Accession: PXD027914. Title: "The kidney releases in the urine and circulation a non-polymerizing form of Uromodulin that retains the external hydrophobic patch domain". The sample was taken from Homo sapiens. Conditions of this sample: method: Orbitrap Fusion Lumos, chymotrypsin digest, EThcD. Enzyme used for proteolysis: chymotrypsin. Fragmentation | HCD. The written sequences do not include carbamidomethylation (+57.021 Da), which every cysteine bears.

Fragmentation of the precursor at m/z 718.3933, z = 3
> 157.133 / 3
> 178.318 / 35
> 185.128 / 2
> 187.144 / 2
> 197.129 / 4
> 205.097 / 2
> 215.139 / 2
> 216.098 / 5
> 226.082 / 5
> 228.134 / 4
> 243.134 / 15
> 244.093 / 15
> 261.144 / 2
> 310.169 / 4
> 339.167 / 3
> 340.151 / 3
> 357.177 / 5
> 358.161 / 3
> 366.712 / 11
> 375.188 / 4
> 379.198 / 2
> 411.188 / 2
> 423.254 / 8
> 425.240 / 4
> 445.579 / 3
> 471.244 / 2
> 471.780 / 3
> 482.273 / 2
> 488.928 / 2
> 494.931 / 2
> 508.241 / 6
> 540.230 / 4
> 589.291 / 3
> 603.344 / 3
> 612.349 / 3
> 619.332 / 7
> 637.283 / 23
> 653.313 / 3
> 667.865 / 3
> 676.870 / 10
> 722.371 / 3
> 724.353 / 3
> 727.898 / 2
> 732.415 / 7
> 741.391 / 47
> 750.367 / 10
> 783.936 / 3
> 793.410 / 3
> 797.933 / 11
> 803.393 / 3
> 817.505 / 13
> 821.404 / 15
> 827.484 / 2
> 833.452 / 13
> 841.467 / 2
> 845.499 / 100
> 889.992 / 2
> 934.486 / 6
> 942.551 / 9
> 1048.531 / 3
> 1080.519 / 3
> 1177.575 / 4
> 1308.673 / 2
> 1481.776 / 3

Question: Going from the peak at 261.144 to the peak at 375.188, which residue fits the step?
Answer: The two peaks differ by 114.044; this matches asparagine (N), residue mass 114.043.

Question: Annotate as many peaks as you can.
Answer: 261.144 is y2; 375.188 is y3; 1308.673 is y12; 482.273 is b4; 619.332 is b5; 310.169 is b5²⁺; 732.415 is b6; 366.712 is b6²⁺; 845.499 is b7; 423.254 is b7²⁺; 942.551 is b8; 471.780 is b8²⁺; 612.349 is b11²⁺; 676.870 is b12²⁺; 1481.776 is b13; 741.391 is b13²⁺; 797.933 is b14²⁺; 833.452 is b15²⁺; 889.992 is b16²⁺; 243.134 is y2-H2O; 357.177 is y3-H2O; 358.161 is y3-NH3; 471.244 is y4-NH3; 827.484 is b7-H2O; 603.344 is b11-H2O²⁺; 667.865 is b12-H2O²⁺; 817.505 is a7; 157.133 is internal-LA-CO; 185.128 is internal-LA; 216.098 is internal-NE-CO; 226.082 is internal-NE-H2O; 228.134 is internal-LN; 244.093 is internal-NE; 379.198 is internal-PPPS; 411.188 is internal-PPSE; 508.241 is internal-PPPSE; 540.230 is internal-PPSEE; 637.283 is internal-PPPSEE; 653.313 is internal-PPSEEL

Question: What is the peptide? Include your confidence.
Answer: RPEVHLLPPPSEELALNEL
Probability: 0.99

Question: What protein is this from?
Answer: Immunoglobulin alpha-2 heavy chain (P0DOX2), residues 329 to 347 (not unique: other genes encoding it, 2).

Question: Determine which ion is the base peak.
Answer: Peak at m/z 845.499, assigned b7: the first 7 residues (RPEVHLL), charge 1+.

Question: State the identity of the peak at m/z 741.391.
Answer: The annotation at m/z 741.391 is b13²⁺, which stands for the first 13 residues (RPEVHLLPPPSEE), charge 2+.